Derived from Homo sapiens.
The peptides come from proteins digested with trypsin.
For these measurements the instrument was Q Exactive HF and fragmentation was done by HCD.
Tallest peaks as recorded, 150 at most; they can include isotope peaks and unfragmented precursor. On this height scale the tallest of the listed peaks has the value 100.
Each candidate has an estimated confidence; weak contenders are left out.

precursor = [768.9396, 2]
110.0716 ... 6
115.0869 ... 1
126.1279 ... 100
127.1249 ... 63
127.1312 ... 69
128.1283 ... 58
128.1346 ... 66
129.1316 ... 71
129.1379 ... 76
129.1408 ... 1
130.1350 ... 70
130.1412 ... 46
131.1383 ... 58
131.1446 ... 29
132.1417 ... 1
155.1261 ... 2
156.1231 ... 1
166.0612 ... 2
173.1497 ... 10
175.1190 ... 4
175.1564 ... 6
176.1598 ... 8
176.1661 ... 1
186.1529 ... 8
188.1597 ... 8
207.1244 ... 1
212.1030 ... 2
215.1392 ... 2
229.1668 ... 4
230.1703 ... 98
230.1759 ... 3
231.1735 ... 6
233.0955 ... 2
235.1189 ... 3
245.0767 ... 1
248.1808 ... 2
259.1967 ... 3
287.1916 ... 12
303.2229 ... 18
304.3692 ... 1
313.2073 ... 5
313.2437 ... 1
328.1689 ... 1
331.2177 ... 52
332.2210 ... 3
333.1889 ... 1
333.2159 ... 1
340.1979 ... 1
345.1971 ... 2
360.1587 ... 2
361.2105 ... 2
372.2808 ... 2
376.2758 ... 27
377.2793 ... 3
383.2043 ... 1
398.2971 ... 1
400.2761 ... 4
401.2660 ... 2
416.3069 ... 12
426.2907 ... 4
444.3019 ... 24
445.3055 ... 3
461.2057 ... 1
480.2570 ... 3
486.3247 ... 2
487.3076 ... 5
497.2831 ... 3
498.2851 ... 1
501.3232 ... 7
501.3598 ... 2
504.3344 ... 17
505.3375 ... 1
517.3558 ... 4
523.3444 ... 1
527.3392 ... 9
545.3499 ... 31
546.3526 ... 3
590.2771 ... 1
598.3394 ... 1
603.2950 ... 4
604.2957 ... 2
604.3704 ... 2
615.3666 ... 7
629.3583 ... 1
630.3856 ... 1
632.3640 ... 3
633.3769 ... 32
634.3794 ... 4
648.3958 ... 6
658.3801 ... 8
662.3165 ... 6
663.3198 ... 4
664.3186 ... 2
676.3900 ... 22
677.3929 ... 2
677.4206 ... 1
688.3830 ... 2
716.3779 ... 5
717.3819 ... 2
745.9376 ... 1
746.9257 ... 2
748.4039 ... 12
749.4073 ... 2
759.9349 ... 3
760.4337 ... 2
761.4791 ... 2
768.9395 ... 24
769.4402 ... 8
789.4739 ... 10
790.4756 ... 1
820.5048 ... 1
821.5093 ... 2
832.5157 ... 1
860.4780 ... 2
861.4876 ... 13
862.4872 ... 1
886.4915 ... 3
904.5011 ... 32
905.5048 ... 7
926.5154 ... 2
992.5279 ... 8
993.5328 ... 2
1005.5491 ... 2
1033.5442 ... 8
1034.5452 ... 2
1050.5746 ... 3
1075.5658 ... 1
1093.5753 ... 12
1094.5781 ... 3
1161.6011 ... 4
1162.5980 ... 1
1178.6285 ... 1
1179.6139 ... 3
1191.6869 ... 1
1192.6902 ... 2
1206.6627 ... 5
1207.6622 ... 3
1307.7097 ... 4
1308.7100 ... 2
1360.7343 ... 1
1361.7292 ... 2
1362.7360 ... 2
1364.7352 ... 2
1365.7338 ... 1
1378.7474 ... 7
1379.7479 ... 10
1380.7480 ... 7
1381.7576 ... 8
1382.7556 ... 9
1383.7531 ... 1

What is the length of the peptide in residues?
9 residues long.

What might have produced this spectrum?
[+229.1629]-TITMLDEQK[+229.1629], 0.99

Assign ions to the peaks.
y1 (376.28); y2 (504.33); y3 (633.38); y4 (748.40); y5 (861.49); y6 (992.53); y7 (1093.58); y8 (1206.66); b1 (331.22); b2 (444.30); b3 (545.35); b4 (676.39); b5 (789.47); b6 (904.50); b7 (1033.54); b8 (1161.60); y2-18 (486.32); y2-17 (487.31); y3-18 (615.37); y7-18 (1075.57); b2-18 (426.29); b3-18 (527.34); b4-18 (658.38); b6-18 (886.49); a1 (303.22); a2 (416.31); a3 (517.36); a4 (648.40); a5 (761.48); a7 (1005.55); prec-18^2+ (759.93); prec^2+ (768.94); internal IT (215.14); internal TM (233.10); internal DE (245.08); internal MLD (360.16); internal TMLD (461.21); whole tag (230.17); reporter ion (126.13); reporter ion (127.12); reporter ion (127.13); reporter ion (128.13); reporter ion (128.13); reporter ion (129.13); reporter ion (129.14); reporter ion (129.14); reporter ion (130.14); reporter ion (130.14); reporter ion (131.14); reporter ion (131.14); reporter ion M+1 (132.14); whole tag M+1 (231.17); b1 M+1 (332.22); y1 M+1 (377.28); b2 M+1 (445.31); y2 M+1 (505.34); b3 M+1 (546.35); y3 M+1 (634.38); b4 M+1 (677.39); y4 M+1 (749.41); prec-18^2+ M+1 (760.43); prec^2+ M+1 (769.44); b5 M+1 (790.48); y5 M+1 (862.49); b6 M+1 (905.50); y6 M+1 (993.53); b7 M+1 (1034.55); y7 M+1 (1094.58); b8 M+1 (1162.60); y8 M+1 (1207.66)

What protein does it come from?
Synaptosomal-associated protein 23 (SNAP23, O00161), residues 41 to 49.

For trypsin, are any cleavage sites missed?
Missed sites: 0.

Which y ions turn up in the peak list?
y1, y2, y3, y4, y5, y6, y7 and y8.

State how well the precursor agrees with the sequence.
Using the theoretical m/z of 768.9390, one obtains an error of +0.8 ppm.